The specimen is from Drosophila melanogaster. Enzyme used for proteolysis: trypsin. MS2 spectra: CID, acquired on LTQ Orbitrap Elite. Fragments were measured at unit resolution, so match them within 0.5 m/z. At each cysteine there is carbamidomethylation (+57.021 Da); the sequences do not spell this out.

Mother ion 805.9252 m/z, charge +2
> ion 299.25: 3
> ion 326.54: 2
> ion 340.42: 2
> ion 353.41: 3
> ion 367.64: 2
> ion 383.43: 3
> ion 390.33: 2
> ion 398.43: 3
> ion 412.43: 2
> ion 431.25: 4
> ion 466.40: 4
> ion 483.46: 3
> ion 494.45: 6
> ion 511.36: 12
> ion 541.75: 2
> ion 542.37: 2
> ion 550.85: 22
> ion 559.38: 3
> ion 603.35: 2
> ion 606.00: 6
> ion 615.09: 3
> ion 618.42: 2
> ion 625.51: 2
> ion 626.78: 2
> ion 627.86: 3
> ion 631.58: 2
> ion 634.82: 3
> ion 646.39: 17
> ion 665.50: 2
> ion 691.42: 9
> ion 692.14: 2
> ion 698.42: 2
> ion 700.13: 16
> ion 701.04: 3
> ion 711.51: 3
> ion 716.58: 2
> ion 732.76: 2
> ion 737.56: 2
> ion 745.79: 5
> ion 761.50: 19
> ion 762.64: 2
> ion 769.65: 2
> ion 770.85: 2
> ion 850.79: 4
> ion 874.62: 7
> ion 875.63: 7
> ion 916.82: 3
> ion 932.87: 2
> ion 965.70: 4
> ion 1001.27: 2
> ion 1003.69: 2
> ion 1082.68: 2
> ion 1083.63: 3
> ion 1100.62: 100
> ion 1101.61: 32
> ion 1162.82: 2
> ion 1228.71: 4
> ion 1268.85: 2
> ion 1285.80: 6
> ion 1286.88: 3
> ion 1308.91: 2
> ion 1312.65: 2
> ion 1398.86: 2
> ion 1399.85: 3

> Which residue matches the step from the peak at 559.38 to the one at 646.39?
It works out to 87.01, which fits serine (S) (residue mass 87.03).

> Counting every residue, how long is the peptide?
The peptide has 14 residues.

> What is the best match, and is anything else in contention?
LVLGQPELDSQQQR
Estimated confidence: 0.99

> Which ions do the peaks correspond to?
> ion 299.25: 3 unknown
> ion 326.54: 2 b3
> ion 340.42: 2 unknown
> ion 353.41: 3 unknown
> ion 367.64: 2 unknown
> ion 383.43: 3 b4
> ion 390.33: 2 unknown
> ion 398.43: 3 unknown
> ion 412.43: 2 unknown
> ion 431.25: 4 y3
> ion 466.40: 4 unknown
> ion 483.46: 3 a5
> ion 494.45: 6 b5-NH3
> ion 511.36: 12 b5
> ion 541.75: 2 unknown
> ion 542.37: 2 unknown
> ion 550.85: 22 y9 2+
> ion 559.38: 3 y4
> ion 603.35: 2 unknown
> ion 606.00: 6 unknown
> ion 615.09: 3 y10 2+
> ion 618.42: 2 unknown
> ion 625.51: 2 unknown
> ion 626.78: 2 unknown
> ion 627.86: 3 unknown
> ion 631.58: 2 unknown
> ion 634.82: 3 unknown
> ion 646.39: 17 y5
> ion 665.50: 2 unknown
> ion 691.42: 9 unknown
> ion 692.14: 2 unknown
> ion 698.42: 2 unknown
> ion 700.13: 16 y12 2+
> ion 701.04: 3 unknown
> ion 711.51: 3 unknown
> ion 716.58: 2 unknown
> ion 732.76: 2 unknown
> ion 737.56: 2 b7
> ion 745.79: 5 unknown
> ion 761.50: 19 y6
> ion 762.64: 2 y6 M+1
> ion 769.65: 2 unknown
> ion 770.85: 2 unknown
> ion 850.79: 4 b8
> ion 874.62: 7 y7
> ion 875.63: 7 unknown
> ion 916.82: 3 unknown
> ion 932.87: 2 unknown
> ion 965.70: 4 b9
> ion 1001.27: 2 unknown
> ion 1003.69: 2 unknown
> ion 1082.68: 2 unknown
> ion 1083.63: 3 y9-NH3
> ion 1100.62: 100 y9
> ion 1101.61: 32 y9 M+1
> ion 1162.82: 2 unknown
> ion 1228.71: 4 y10
> ion 1268.85: 2 unknown
> ion 1285.80: 6 y11
> ion 1286.88: 3 y11 M+1
> ion 1308.91: 2 unknown
> ion 1312.65: 2 unknown
> ion 1398.86: 2 y12
> ion 1399.85: 3 unknown